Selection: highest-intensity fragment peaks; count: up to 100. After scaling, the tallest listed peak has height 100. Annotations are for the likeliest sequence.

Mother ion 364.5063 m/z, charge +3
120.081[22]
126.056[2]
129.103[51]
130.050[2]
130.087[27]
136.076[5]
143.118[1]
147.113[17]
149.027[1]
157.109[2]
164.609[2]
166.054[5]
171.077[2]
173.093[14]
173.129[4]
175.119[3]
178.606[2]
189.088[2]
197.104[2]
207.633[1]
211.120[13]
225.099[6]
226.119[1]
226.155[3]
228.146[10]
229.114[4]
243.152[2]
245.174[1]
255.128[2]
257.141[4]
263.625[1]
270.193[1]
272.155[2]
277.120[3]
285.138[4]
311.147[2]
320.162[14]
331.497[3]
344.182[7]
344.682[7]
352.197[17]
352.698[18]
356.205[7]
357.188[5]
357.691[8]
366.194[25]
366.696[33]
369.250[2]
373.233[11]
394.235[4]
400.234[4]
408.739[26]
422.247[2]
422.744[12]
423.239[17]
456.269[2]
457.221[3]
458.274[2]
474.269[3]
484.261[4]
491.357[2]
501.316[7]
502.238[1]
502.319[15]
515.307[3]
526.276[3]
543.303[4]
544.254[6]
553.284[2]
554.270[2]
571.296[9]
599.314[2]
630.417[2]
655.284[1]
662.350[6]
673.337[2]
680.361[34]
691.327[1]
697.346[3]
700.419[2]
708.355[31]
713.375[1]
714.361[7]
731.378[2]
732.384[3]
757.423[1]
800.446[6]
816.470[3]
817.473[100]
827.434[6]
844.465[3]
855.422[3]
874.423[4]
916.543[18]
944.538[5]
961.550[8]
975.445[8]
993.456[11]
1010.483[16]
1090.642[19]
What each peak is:
- 166.05: y(1)
- 228.15: b(2)
- 356.21: b(3)
- 178.61: b(3)^2+
- 484.26: b(4)
- 571.30: b(5)
- 708.36: b(6)
- 855.42: b(7)
- 173.09: y(2)-CH4SO
- 320.16: y(3)-CH4SO
- 457.22: y(4)-CH4SO
- 544.25: y(5)-CH4SO
- 211.12: b(2)-NH3
- 553.28: b(5)-H2O
- 554.27: b(5)-NH3
- 691.33: b(6)-NH3
- 456.27: a(4)
- 543.30: a(5)
- 680.36: a(6)
- 827.43: a(7)
- 120.08: Imm-F
Suggested sequence: ARQQSHFAM(ox) [0.90]
Mods: oxidation on M9; Precursor mass error: -0.7 ppm; Intensity explained: 24%; Cleavages seen: 7 of 8; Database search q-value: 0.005; Protein's organism: Homo sapiens

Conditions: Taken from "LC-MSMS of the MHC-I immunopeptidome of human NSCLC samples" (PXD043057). Origin (species): Homo sapiens. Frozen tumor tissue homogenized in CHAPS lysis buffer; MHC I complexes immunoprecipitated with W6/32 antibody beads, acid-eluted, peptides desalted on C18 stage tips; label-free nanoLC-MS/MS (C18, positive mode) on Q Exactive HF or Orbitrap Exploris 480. The experiment did not involve protease digestion of the sample.